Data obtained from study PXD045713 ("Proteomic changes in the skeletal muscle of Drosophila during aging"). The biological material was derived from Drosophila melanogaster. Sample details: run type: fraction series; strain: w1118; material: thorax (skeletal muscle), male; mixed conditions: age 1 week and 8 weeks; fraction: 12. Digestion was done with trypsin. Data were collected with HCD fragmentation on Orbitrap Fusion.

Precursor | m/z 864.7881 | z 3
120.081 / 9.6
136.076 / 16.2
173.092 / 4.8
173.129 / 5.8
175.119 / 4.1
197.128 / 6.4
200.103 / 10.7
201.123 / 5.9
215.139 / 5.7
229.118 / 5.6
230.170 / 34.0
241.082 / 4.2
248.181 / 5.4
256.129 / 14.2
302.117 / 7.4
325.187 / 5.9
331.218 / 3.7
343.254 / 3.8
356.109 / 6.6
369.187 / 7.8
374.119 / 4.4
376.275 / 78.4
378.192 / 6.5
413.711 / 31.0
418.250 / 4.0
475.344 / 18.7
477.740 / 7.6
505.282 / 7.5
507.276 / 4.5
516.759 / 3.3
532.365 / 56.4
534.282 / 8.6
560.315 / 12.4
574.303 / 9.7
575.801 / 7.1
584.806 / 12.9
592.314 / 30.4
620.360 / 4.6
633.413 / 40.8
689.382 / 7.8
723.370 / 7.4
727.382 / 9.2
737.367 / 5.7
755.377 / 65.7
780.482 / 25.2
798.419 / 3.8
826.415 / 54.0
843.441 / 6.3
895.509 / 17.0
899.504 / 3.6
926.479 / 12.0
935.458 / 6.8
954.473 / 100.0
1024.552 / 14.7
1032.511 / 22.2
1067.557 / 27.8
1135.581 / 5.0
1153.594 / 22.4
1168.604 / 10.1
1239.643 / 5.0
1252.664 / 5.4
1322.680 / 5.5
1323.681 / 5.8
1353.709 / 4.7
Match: (+229.16)-TSSSYAQITATVEEDFTGVK(+229.16)
Chance of being right: 99%
Other possibilities: nothing close
Modifications: a TMT 6/10/11-plex tag on the N-terminus and a TMT 6/10/11-plex tag on K20; Theoretical neutral mass: 2591.3372 Da; Precursor error: +2.0 ppm; Share of listed intensity explained: 79%; Bond coverage: 19 of 19; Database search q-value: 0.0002; Protein: TEP1-F (Tep4, M9PDR0); Location: 340-359; Precursor neutral mass: 2591.342 Da; Stretches of unproven order: none
Assignments: 376.275 (y1), 475.344 (y2), 532.365 (y3), 633.413 (y4), 780.482 (y5), 895.509 (y6), 1024.552 (y7), 1153.594 (y8), 1252.664 (y9), 1353.709 (y10), 331.218 (b1), 418.250 (b2), 505.282 (b3), 592.314 (b4), 755.377 (b5), 826.415 (b6), 954.473 (b7), 1067.557 (b8), 1168.604 (b9), 1239.643 (b10), 1135.581 (y8-H2O), 574.303 (b4-H2O), 737.367 (b5-H2O), 1322.680 (b11-H2O), 727.382 (a5), 798.419 (a6), 926.479 (a7), 173.092 (internal TA), 173.129 (internal TV-CO), 197.128 (internal IT-H2O), 200.103 (internal AQ), 201.123 (internal TV), 215.139 (internal IT), 229.118 (internal VE), 356.109 (internal EED-H2O), 374.119 (internal EED), 120.081 (Imm-F), 136.076 (Imm-Y), 230.170 (tag ion), 1323.681 (b11-H2O 13C)